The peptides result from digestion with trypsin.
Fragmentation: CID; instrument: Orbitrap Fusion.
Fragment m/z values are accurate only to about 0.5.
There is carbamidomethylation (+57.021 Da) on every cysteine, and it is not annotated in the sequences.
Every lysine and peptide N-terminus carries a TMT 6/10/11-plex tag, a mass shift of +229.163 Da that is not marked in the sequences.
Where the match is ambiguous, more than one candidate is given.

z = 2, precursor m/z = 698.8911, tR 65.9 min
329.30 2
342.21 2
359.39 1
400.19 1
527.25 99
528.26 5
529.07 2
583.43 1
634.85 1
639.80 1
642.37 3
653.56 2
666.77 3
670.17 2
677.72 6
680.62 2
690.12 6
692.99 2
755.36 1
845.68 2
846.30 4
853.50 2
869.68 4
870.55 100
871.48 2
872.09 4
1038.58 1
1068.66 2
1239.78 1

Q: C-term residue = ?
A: Arginine, symbol R.

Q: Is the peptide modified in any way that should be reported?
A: No, there is none to report.

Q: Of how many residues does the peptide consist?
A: Number of residues: 11.

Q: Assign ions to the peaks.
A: 527.25 (y5) | 869.68 (y8 +NLD) | 1068.66 (y10 +AQ) | 329.30 (b1 +V) | 870.55 (b6) | 690.12 (p-H2O++) | 871.48 (b6 iso1)

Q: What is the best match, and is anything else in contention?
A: VAQNLDPAPSR (99%)

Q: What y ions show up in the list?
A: y5, y8 and y10.